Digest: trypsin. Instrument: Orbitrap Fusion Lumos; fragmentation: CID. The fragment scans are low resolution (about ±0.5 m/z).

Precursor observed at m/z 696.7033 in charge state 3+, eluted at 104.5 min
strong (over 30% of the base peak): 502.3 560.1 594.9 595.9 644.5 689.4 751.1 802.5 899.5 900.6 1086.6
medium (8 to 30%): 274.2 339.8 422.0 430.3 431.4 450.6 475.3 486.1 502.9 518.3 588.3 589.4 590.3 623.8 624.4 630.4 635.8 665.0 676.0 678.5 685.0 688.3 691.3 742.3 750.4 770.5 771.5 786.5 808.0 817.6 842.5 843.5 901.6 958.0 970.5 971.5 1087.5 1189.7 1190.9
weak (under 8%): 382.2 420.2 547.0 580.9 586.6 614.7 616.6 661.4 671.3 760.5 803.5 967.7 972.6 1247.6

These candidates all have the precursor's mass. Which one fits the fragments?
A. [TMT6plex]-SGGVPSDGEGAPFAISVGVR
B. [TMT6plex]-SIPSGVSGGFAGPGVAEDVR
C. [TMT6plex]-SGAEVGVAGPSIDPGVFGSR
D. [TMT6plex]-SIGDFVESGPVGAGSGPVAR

Pick B, [TMT6plex]-SIPSGVSGGFAGPGVAEDVR.

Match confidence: confident, 99%
Fragment ions: 274.2 [y2] | 422.0 [y8^2] | 430.3 [b2] | 431.4 [b2 13C] | 450.6 [y9^2] | 486.1 [y10^2] | 518.3 [y4] | 560.1 [b10^2] | 589.4 [y5] | 590.3 [y5 13C] | 616.6 [y13^2] | 623.8 [b12^2] | 750.4 [b15^2] | 770.5 [b6] | 842.5 [y8] | 899.5 [y9] | 900.6 [y9 13C] | 970.5 [y10] | 971.5 [b9] | 972.6 [b9 13C] | 1189.7 [b11]